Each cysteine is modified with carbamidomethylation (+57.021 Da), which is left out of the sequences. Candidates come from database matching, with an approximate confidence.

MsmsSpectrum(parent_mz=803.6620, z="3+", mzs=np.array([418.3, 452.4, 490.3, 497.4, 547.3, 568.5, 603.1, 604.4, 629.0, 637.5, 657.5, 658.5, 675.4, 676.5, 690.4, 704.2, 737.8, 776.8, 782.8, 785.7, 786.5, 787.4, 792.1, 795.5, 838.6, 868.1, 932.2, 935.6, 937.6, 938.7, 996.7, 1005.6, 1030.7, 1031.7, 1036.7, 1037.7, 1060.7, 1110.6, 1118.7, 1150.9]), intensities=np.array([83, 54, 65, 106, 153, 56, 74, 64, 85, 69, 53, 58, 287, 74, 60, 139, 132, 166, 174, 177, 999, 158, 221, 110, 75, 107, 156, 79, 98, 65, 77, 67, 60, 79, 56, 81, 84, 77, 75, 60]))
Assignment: IGETHEGASQM[+15.9949]DW[+15.9949]MEQEQDR 0.55; or IGETHEGASQM[+15.9949]DWM[+15.9949]EQEQDR 0.25; or IGETH[+15.9949]EGASQM[+15.9949]DWMEQEQDR 0.05
The site of the modification is ambiguous.
Source protein: Elongation factor G (fusA, A6QEJ9)
Matched peaks for the leading candidate: y3 at 418.3, y4 at 547.3, y5 at 675.4, y7 at 935.6, y17^3 at 704.2, b8 at 795.5, b13^2 at 737.8, b15^2 at 868.1, b16^2 at 932.2, b18^2 at 1060.7, y5-H2O at 657.5, y5-NH3 at 658.5, y6-H2O at 786.5, y5 13C at 676.5

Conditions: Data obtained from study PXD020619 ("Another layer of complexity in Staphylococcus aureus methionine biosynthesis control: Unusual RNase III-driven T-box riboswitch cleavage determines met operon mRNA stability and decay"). The biological source of the sample is Staphylococcus aureus subsp. aureus str. Newman. Conditions of this sample: strain: Newman; material: cells; medium: chemically defined medium without methionine; treatment: methionine addition after methionine deprivation; dose: 10 mM methionine. enzyme=trypsin. Fragment tolerance: 0.5 m/z.